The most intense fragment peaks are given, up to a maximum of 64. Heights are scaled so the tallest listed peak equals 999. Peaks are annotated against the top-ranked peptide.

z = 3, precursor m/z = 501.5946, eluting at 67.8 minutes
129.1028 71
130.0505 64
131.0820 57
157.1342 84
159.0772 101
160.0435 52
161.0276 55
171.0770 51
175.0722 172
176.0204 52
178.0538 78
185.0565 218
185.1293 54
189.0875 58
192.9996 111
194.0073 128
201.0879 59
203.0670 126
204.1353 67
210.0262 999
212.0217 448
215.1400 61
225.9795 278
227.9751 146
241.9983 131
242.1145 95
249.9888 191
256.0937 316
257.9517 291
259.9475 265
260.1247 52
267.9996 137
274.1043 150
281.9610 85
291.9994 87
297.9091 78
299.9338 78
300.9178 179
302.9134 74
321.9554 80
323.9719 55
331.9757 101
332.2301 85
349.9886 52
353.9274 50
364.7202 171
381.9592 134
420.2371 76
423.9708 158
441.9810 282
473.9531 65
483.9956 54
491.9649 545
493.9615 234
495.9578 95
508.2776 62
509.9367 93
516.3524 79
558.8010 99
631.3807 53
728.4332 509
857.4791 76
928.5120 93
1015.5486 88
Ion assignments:
y2: 204.14
y3: 332.23
y5: 516.35
y6: 631.38
y7: 728.43
y7++: 364.72
y8: 857.48
y9: 928.51
y10: 1015.55
y10++: 508.28
y11++: 558.80
b2: 203.07
b3: 274.10
y1-H2O: 129.10
y8-H2O++: 420.24
b2-H2O: 185.06
b3-H2O: 256.09
a2: 175.07
internal TSA-H2O: 242.11
internal TSA: 260.12
Ranked matches:
1) DSALTSAEPDALKGK: 99%
Modified residues: none
Chemical formula: C63H107N17O25
Calculated monoisotopic mass: 1501.7624 Da
Error: -0.3 ppm
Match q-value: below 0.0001
Precursor neutral mass: 1501.762 Da
Residues whose order the peaks leave open: D1-S2, A11-L12, G14-K15

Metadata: Digestion enzyme: trypsin. What were the spectra measured on? Q Exactive.